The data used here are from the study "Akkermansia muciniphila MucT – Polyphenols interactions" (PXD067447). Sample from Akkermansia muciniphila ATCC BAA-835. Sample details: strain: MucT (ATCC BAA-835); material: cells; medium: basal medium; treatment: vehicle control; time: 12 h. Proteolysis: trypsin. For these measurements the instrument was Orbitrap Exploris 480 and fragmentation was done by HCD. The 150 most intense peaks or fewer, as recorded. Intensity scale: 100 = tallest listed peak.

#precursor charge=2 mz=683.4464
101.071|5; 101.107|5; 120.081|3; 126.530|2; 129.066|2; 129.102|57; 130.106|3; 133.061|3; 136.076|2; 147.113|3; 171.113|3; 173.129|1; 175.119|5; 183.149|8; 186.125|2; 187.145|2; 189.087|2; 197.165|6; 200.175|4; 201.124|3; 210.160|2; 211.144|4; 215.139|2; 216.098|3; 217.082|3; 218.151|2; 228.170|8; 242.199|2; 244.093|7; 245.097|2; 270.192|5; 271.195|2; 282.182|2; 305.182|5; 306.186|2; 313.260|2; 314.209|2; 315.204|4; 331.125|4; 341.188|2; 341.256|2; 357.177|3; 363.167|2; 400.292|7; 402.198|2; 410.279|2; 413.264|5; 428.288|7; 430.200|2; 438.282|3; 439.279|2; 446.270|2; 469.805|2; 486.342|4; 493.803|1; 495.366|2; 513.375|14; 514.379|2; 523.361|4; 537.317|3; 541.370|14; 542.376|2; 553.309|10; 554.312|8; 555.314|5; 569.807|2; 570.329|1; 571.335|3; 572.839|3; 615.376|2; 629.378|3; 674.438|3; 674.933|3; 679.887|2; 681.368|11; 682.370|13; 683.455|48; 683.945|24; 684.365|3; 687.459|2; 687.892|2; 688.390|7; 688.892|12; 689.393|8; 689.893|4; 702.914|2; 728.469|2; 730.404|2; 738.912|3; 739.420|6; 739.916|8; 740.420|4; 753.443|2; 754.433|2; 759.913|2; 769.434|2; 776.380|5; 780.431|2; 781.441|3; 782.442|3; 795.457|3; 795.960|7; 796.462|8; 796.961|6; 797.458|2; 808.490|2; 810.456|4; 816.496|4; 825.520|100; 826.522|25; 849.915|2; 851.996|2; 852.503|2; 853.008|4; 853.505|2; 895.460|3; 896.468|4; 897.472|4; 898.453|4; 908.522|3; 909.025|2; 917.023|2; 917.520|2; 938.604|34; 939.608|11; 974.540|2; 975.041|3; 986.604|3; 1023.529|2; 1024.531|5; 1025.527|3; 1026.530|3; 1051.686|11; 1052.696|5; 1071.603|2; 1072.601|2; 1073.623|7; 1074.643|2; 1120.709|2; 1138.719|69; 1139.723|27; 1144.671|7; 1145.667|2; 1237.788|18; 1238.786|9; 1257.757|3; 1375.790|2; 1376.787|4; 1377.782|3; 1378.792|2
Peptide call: KVSILPLEVIVR (firm)
Elemental formula: C64H116N16O16
Theoretical neutral mass: 1364.8755 Da
Precursor mass error: +2.0 ppm
Bond coverage: 9 of 11
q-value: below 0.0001
From protein: Phosphoribosylaminoimidazole-succinocarboxamide synthase (purC, B2UP00)
Protein positions: 80-91
Order not fixed by the main ion series: V9-V11
Peak assignments: 175.119 -> y1, 486.342 -> y4, 615.376 -> y5, 728.469 -> y6, 825.520 -> y7, 413.264 -> y7++, 938.604 -> y8, 469.805 -> y8++, 1051.686 -> y9, 1138.719 -> y10, 1237.788 -> y11, 228.170 -> b2, 315.204 -> b3, 428.288 -> b4, 541.370 -> b5, 808.490 -> y7-NH3, 1120.709 -> y10-H2O, 210.160 -> b2-H2O, 211.144 -> b2-NH3, 410.279 -> b4-H2O, 523.361 -> b5-H2O, 101.107 -> a1, 200.175 -> a2, 400.292 -> a4, 513.375 -> a5, 674.438 -> precursor-H2O++, 173.129 -> internal SI-CO, 201.124 -> internal SI, 314.209 -> internal SIL, 514.379 -> a5 M+1, 542.376 -> b5 M+1, 674.933 -> precursor-H2O++ M+1, 826.522 -> y7 M+1, 939.608 -> y8 M+1, 1052.696 -> y9 M+1, 1139.723 -> y10 M+1, 1238.786 -> y11 M+1
Likely co-fragmented peptide: RIPADQVDQLLTPIFDREAIKSAK/4 at m/z 681.88, with 147.113 -> y1, 218.151 -> y2, 270.192 -> b2, 305.182 -> y3, 438.282 -> b4, 553.309 -> b5, 681.368 -> b6, 780.431 -> b7, 895.460 -> b8, 1023.529 -> b9